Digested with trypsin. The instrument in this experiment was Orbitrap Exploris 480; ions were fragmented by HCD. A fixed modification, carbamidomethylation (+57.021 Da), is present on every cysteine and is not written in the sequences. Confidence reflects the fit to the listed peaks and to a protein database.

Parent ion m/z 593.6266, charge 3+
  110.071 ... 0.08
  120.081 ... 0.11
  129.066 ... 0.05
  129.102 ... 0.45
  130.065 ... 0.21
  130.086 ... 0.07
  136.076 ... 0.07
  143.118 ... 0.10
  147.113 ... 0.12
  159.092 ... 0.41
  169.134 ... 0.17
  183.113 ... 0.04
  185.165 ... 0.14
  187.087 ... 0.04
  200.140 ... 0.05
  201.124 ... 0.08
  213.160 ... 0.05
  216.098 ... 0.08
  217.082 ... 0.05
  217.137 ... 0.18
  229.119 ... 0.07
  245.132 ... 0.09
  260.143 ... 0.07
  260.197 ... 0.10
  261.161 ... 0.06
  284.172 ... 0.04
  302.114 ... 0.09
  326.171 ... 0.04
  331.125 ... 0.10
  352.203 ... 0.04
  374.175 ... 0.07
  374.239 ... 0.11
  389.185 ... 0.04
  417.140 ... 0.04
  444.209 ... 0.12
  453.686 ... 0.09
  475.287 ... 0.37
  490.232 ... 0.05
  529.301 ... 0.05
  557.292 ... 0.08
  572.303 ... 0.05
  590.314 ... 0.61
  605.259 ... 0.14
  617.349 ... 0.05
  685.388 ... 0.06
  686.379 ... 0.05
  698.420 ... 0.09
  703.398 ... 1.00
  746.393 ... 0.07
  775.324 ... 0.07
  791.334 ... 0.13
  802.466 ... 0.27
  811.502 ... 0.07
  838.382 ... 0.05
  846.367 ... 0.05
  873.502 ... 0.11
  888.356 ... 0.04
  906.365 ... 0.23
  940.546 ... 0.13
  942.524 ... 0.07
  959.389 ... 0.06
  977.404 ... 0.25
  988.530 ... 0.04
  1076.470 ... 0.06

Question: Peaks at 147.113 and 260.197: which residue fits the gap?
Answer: The match is leucine or isoleucine (L/I): gap 113.084, residue mass 113.084.

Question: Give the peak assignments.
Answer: 147.113 (y1 +K), 260.197 (y2 +L), 374.239 (y3 +N), 475.287 (y4 +T), 590.314 (y5 +D), 703.398 (y6 +L), 352.203 (y6^2+), 802.466 (y7 +V), 873.502 (y8 +A), 988.530 (y9 +D), 260.143 (b2 +MK), 389.185 (b3 +E), 490.232 (b4 +T), 605.259 (b5 +D), 791.334 (b6 +W), 906.365 (b7 +D), 453.686 (b7^2+), 977.404 (b8 +A), 1076.470 (b9 +V), 129.102 (y1-H2O), 130.086 (y1-NH3), 572.303 (y5-H2O), 685.388 (y6-H2O), 888.356 (b7-H2O), 959.389 (b8-H2O), 185.165 (int(VL-CO)), 201.124 (int(LD-CO)), 213.160 (int(VL)), 216.098 (int(TN)), 217.082 (int(TD)), 229.119 (int(LD)), 302.114 (int(DW)), 331.125 (int(DTN)), 417.140 (int(DWD)), 444.209 (int(LDTN)), 159.092 (imm. W)

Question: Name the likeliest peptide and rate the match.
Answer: {"MKETDWDAVLDTNLK": "near certain"}
Looks chimeric with: LMEITSLLHK [z=2] - 245.132 (b2), 284.172 (y2), 374.175 (b3), 698.420 (y6), 811.502 (y7), 940.546 (y8)